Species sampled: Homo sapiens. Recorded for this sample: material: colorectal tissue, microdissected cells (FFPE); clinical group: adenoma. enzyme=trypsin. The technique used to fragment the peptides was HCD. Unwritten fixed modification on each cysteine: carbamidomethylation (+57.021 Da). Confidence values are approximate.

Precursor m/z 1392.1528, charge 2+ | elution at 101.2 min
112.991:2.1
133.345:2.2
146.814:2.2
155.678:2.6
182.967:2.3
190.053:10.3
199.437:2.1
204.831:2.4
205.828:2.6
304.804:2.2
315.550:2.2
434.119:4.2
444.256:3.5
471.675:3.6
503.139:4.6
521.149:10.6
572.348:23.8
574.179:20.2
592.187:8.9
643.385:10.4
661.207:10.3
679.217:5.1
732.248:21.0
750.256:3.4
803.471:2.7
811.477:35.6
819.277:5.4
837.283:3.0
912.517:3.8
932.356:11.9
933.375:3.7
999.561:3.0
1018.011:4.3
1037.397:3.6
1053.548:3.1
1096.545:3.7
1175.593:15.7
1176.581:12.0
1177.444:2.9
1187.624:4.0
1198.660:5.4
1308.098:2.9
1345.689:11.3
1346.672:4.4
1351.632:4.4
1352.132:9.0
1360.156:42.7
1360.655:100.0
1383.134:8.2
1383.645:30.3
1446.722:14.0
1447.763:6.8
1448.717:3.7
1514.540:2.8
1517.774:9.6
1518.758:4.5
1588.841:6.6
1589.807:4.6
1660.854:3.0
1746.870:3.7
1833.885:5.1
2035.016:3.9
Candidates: {"(ac)-M(ox)EDSASASLSSAAATGTSTSTPAAPTARK": "99%"}
Mods: acetylation on the N-terminus and oxidation on M1; Formula: C111H187N33O48S; Mass error: -0.6 ppm; Matched intensity: 55%; Source protein: Ribosomal L1 domain-containing protein 1 (RSL1D1, O76021); Taxon: Homo sapiens; Stretches of unproven order: E2-D3, S11-A12, G16-T17, S18-T19, P22-A23, P25-K29
Fragment assignments: 572.348 -> y5, 643.385 -> y6, 811.477 -> y8, 912.517 -> y9, 999.561 -> y10, 1187.624 -> y12, 1345.689 -> y14, 1446.722 -> y15, 1517.774 -> y16, 1588.841 -> y17, 1746.870 -> y19, 1833.885 -> y20, 1096.545 -> y24^2+, 1175.593 -> y26^2+, 190.053 -> b1, 434.119 -> b3, 521.149 -> b4, 592.187 -> b5, 679.217 -> b6, 750.256 -> b7, 837.283 -> b8, 1037.397 -> b10, 503.139 -> b4-H2O, 574.179 -> b5-H2O, 661.207 -> b6-H2O, 732.248 -> b7-H2O, 819.277 -> b8-H2O, 932.356 -> b9-H2O, 1177.444 -> b12-H2O, 1383.134 -> parent-H2O^2+, 1383.645 -> parent-NH3^2+